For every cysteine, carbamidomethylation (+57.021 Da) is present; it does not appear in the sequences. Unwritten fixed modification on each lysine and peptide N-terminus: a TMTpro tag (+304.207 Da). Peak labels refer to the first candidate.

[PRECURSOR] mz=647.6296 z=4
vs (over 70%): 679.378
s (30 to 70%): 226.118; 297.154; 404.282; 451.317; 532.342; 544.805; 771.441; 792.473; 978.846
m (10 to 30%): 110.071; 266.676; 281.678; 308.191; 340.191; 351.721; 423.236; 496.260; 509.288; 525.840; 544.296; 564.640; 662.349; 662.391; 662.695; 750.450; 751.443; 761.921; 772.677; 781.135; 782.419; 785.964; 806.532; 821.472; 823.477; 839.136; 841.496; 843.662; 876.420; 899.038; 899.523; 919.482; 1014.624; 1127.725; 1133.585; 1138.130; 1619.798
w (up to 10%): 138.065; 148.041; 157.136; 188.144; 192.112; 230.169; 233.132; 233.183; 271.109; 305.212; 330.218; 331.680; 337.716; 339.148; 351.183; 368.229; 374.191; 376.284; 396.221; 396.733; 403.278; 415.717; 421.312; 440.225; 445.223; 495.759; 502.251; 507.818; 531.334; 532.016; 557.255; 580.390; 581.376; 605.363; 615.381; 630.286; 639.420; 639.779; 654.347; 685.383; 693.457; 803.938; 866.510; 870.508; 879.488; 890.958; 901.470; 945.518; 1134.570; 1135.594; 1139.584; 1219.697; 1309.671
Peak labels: 451.317 y_1 +K, 693.457 y_3 +LE, 806.532 y_4 +L, 1014.624 y_6 +HA, 507.818 y_6++, 1127.725 y_7 +L, 750.450 y_10++ +VCL, 785.964 y_11++ +A, 404.282 b_1 +V, 532.342 b_2 +Q, 679.378 b_3 +M(+15.99), 792.473 b_4 +L, 281.678 y_2-H2O++, 841.496 y_12-NH3++, 615.381 b_3-CH4SO, 662.349 b_3-NH3, 376.284 a_1, 297.154 internal PQA, 396.221 internal PQAV, 110.071 imm H
Candidate sequences:
1) VQM(+15.99)LPQAVCLLHALLEK, 0.99
Chemical formula: C104[13C]14H201N25[15N]4O30S2; Precursor mass error: +0.2 ppm; Matched intensity: 34%; Backbone bonds with an ion: 11 of 16; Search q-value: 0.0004; Source protein: Laforin (EPM2A, O95278); Organism: Homo sapiens; Order taken from the database: P5-Q6, V8-L10, H12-A13, L15-E16

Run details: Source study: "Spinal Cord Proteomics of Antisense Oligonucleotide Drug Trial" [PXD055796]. Species of origin: Homo sapiens. Sample details: run type: fraction series; material: spinal cord tissue; extract: high-pH reversed-phase peptide fraction; fraction: 49. Proteins were proteolysed with trypsin. The mass spectrometer used was Orbitrap Astral, with HCD as the fragmentation method.